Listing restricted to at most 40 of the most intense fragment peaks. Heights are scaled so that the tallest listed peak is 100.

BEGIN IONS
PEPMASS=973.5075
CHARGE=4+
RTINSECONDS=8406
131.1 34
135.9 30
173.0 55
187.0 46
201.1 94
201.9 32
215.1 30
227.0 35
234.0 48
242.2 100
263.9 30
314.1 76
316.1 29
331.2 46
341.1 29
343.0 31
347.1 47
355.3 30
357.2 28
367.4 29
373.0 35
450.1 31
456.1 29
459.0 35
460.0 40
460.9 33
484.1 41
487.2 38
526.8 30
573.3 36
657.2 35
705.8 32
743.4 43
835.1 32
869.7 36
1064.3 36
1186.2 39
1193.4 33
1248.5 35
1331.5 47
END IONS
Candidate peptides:
1. SLLQYGGSANAESVQGVTPLHLAAQEGHAEMVALLLSK picked at isotope +1	low, 55%
2. SLLQYGGSAN(deam)AESVQGVTPLHLAAQEGHAEMVALLLSK	very low, 15%
3. SLLQ(deam)YGGSANAESVQGVTPLHLAAQEGHAEMVALLLSK	very low, 5%
4. anything else	very low, 25%
Neutral mass: 3890.001 Da (M+1 peak)
Fragment matches for the first candidate: 135.9 imm Y; 173.0 a2; 201.1 b2; 234.0 y2; 314.1 b3; 347.1 y3; 573.3 y5; 743.4 y7; 1064.3 y20²⁺; 1193.4 y23²⁺ or y35³⁺

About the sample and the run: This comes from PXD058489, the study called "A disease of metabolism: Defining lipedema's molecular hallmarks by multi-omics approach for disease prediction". Biological source: Homo sapiens. The sample: run type: fraction series; material: subcutaneous adipose tissue; fraction: gel slice 1. Proteins were subjected to digestion with trypsin. The instrument was Orbitrap Fusion Lumos. Fragment tolerance: 0.5 m/z.